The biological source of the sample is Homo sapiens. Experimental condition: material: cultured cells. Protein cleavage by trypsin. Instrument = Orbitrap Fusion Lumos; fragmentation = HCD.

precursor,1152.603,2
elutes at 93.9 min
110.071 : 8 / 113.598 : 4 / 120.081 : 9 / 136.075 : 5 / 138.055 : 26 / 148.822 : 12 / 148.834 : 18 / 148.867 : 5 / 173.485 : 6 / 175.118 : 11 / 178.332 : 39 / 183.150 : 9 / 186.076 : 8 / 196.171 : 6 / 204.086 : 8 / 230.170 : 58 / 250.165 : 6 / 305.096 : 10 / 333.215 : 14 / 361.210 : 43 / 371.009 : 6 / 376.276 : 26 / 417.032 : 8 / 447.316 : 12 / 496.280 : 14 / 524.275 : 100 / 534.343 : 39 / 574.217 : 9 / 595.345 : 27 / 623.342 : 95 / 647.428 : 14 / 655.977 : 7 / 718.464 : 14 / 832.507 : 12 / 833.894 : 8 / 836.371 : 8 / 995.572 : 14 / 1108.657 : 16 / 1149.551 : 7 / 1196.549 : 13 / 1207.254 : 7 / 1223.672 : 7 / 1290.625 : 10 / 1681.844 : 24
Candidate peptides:
1. [+229.1629]-MYVPMTEDIYNAISAK[+229.1629]	very strong
Bond coverage: 12 of 15; From protein: Long-chain fatty acid transport protein 2 (SLC27A2, O14975); Location: 601-616; Taxon: Homo sapiens; Observed mass: 2303.191 Da; Residues the ladder does not order: P4-E7
Fragment matches:
b_2	524.275
b_3	623.342
intact tag	230.170
b_1	361.210
y_3	534.343
a_3	595.345
y_1	376.276
y_8	1108.657
a_2	496.280
y_7	995.572
y_4	647.428
a_1	333.215
y_5	718.464
b_8	1196.549
y_2	447.316
y_6	832.507
internal PMTED	574.217
y_9	1223.672
imm Y	136.075